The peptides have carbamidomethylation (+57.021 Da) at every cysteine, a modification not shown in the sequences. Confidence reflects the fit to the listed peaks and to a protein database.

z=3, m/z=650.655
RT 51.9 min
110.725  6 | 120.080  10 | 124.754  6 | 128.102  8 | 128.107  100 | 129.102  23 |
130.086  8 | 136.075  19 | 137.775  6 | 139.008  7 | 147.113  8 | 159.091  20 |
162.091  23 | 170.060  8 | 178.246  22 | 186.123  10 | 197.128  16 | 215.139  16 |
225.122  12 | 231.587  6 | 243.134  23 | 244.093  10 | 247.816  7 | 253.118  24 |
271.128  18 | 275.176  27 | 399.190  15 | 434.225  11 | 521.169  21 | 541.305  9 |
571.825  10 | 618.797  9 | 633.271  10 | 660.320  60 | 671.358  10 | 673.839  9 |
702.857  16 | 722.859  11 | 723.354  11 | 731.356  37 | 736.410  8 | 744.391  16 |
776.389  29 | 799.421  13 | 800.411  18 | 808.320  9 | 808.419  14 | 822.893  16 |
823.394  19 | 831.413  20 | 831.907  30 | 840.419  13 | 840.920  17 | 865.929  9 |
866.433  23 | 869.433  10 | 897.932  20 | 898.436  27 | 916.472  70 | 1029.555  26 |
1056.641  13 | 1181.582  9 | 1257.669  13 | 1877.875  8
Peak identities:
y1+ +K 147.113
y4+ +SAE 434.225
y6+ +PE 660.320
y7+ +A 731.356
y9+ +GK 916.472
y10+ +I 1029.555
y11++ +L 571.825
y12+ +D 1257.669
y13++ +M(+15.99) 702.857
y14++ +F 776.389
y15++ +Q 840.419
y16++ +D 897.932
b2+ +(+42.01)-LD 271.128
b3+ +Q 399.190
b6+ +FM(+15.99)D 808.320
y1-H2O+ 129.102
y1-NH3+ 130.086
y14-CH4SO++ 744.391
y15-CH4SO++ 808.419
y15-H2O++ 831.413
y15-NH3++ 831.907
y16-CH4SO++ 865.929
b2-H2O+ 253.118
a1+ 128.107
a2+ 243.134
int(GK) 186.123
int(DQ) 244.093
immonium F 120.080
y15++ isotope 840.920
y16++ isotope 898.436
Suggested sequence: (+42.01)-LDQFM(+15.99)DLIGKAPESAEK
Confidence: 80%
Neutral mass: 1948.943 Da

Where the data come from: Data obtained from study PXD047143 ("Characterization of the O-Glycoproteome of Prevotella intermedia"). Sample organism: Prevotella intermedia ATCC 25611 = DSM 20706. Sample details: strain: ATCC 25611. enzyme=trypsin. Instrument = Orbitrap Fusion Lumos.